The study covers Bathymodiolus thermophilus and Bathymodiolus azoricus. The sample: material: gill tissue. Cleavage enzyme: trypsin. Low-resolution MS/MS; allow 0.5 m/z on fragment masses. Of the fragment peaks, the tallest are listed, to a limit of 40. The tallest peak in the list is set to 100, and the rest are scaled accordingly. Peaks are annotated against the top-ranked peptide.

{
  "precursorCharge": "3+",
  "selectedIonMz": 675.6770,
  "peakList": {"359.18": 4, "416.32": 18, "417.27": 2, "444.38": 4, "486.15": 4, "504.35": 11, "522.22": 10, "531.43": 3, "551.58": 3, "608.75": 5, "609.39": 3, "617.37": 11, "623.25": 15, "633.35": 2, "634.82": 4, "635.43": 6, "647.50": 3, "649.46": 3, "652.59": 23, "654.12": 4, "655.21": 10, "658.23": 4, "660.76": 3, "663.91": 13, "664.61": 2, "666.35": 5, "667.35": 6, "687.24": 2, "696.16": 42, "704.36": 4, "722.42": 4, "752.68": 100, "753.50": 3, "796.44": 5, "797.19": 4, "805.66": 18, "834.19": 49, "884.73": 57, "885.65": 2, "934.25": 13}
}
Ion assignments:
416.32  y4
531.43  y5
551.58  y10(2+)
652.59  y12(2+)
696.16  y13(2+)
752.68  y14(2+)
834.19  y15(2+)
884.73  y16(2+)
934.25  y17(2+)
623.25  y17(3+)
359.18  b4
522.22  b5
635.43  b6
722.42  b7
805.66  b15(2+)
704.36  b7-H2O
504.35  b5-H2O or b10-H2O(2+)
617.37  b6-H2O or b12-H2O(2+)
417.27  y4 isotope
Match: GTVTYISSDTLLDKDPSGR, probability 99%
Mods: none
Formula: C86H141N23O33
Mass error: +1.5 ppm
Share of listed intensity explained: 81%
Bond coverage: 9 of 18
Observed mass: 2024.009 Da
Stretches of unproven order: G1-T2, S8-D9, T10-K14, P16-R19